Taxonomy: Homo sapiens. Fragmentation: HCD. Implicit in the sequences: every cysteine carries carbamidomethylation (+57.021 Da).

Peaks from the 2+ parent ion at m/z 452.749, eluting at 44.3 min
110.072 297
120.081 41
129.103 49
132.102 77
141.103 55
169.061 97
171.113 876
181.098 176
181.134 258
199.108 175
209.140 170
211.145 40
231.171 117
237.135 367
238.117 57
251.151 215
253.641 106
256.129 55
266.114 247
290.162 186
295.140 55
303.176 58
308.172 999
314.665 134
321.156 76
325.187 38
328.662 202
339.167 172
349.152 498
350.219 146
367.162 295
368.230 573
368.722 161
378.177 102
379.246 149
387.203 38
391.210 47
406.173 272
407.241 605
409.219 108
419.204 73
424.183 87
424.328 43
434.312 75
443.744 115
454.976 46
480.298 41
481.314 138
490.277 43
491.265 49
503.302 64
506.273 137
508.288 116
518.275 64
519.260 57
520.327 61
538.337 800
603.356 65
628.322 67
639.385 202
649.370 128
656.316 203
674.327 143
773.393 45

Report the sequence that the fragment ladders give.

The 2+ precursor at m/z 452.749 corresponds to a neutral mass of 903.483 Da.

y series | from C-terminus | start H2O + H+ (19.018):
y1 132.102: +113.084 = L/I
y2 231.171: +99.069 = V
y3 368.230: +137.059 = H
y4 481.314: +113.084 = L/I
y5 538.337: +57.023 = G
y6 639.385: +101.048 = T
Remainder from the last y ion to MH+: 265.11 = a gap consistent with H + Q

The b series goes from the N-terminus, and its starting value is a proton (1.007):
b 169.061: +168.054 = a gap, left open
b 266.114: +97.053 = P
b 367.162: +101.048 = T
b 424.183: +57.021 = G
b 674.327: +250.144 = a gap consistent with H + L/I
b 773.393: +99.066 = V
Remainder from the last b ion to MH+ minus water: 113.09 = L/I

That gives [168.054]PTGLHVL; these steps do not settle the rest. I and L are not distinguished.

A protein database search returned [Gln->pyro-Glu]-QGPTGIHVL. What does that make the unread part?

168.054 = [Gln->pyro-Glu]-QG (calculated 168.053)
Calculated mass 903.481 Da; observed 903.483 Da.

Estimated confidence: 0.99
Interpreted peaks:
308.172 → internal GIH
171.113 → internal GI
538.337 → y5
407.241 → internal GIHV
368.230 → y3
349.152 → b4-18
237.135 → internal HV
110.072 → immonium H
367.162 → b4
406.173 → b5-18
266.114 → b3
251.151 → internal IH
656.316 → b7-18
639.385 → y6
328.662 → b7-18^2
181.098 → internal PT-18
199.108 → internal PT
339.167 → a4
209.140 → internal HV-28
368.722 → y7^2
350.219 → y3-18
674.327 → b7
481.314 → y4
506.273 → internal PTGIH
231.171 → y2
443.744 → p-18^2
409.219 → internal TGIH
169.061 → b2
424.183 → b5
132.102 → y1
519.260 → b6-18
238.117 → a3
256.129 → internal GPT
773.393 → b8
387.203 → b8^2